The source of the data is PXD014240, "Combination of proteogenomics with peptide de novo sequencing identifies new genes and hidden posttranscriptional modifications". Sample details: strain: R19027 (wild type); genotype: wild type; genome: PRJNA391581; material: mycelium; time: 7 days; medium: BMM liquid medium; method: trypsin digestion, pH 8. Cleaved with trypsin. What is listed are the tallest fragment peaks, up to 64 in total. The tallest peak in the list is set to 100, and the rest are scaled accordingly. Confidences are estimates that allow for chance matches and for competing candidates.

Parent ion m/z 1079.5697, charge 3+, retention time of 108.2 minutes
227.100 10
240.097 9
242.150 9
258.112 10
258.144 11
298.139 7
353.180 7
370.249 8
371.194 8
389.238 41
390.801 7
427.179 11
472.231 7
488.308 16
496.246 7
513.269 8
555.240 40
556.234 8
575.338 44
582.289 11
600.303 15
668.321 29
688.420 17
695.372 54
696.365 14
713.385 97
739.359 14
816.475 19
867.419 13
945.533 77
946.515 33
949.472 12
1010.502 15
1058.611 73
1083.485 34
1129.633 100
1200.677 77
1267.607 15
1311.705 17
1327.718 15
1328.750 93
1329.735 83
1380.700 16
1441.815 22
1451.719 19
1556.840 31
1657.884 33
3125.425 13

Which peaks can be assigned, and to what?
227.100 PE internal, 242.150 QL internal, 258.144 y2-H2O, 298.139 PEA internal, 389.238 y3, 427.179 PEAE internal, 472.231 b4, 488.308 y4, 555.240 PEAEQ internal, 575.338 y5, 582.289 b5-H2O, 600.303 b5, 668.321 PEAEQL internal, 688.420 y6, 695.372 b6-H2O, 696.365 b6-NH3, 713.385 b6, 816.475 y7, 945.533 y8, 1010.502 b9, 1058.611 y9, 1129.633 y10, 1200.677 y11, 1267.607 b11, 1311.705 y12-NH3, 1328.750 y12, 1380.700 b12, 1441.815 y13, 1451.719 b13, 1556.840 y14, 1657.884 y15

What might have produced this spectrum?
- EVDKQLPEAEQLAQTDIQAAIEQLSVLEK (0.99)

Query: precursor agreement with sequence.
The deviation from the calculated m/z of 1079.5681 is +1.5 ppm.